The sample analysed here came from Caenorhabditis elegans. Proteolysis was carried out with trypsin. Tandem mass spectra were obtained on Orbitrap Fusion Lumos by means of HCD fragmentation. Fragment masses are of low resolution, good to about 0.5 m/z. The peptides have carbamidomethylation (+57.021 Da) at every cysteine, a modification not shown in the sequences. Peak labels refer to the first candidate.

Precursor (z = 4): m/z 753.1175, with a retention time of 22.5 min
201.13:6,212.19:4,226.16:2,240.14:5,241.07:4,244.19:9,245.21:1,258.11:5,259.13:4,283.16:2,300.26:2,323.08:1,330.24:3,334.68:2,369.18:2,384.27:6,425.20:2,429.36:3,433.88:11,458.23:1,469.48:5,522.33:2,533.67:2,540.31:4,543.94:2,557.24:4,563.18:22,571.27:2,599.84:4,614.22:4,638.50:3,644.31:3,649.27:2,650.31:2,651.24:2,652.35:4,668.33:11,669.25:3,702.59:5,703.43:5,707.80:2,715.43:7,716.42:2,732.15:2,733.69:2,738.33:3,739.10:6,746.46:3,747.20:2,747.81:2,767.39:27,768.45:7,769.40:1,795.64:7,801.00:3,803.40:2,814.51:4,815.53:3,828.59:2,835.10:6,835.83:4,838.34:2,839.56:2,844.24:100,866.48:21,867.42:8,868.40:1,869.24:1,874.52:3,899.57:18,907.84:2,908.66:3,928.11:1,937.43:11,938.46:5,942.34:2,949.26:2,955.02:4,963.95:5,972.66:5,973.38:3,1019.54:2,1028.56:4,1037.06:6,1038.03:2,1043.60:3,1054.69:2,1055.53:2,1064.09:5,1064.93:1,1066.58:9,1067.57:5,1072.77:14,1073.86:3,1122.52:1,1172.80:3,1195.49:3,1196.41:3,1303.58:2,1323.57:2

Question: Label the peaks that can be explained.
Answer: {"y2-H2O": 226.16, "y2": 244.19, "b4": 425.20, "y4": 429.36, "b8(2+)": 433.88, "y16(3+)": 563.18, "y12(2+)": 652.35, "b6": 668.33, "b6+i": 669.25, "y7": 715.43, "y7+i": 716.42, "b7": 767.39, "b7+i": 768.45, "b15(2+)": 803.40, "y8": 814.51, "y16(2+)": 844.24, "b8": 866.48, "b8+i": 867.42, "b9": 937.43, "b9+i": 938.46, "y18(2+)": 972.66, "y19(2+)": 1037.06, "y10": 1043.60, "b10": 1066.58, "b10+i": 1067.57, "y20(2+)": 1072.77, "y11": 1172.80, "b11": 1195.49}

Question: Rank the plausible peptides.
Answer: PPTEDQVVAEEQPNATMETKVTGQGQPK
Probability: 99%

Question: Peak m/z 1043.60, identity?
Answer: The ion y10 gives the peak at m/z 1043.60; it corresponds to the last 10 residues (TKVTGQGQPK), charge 1+.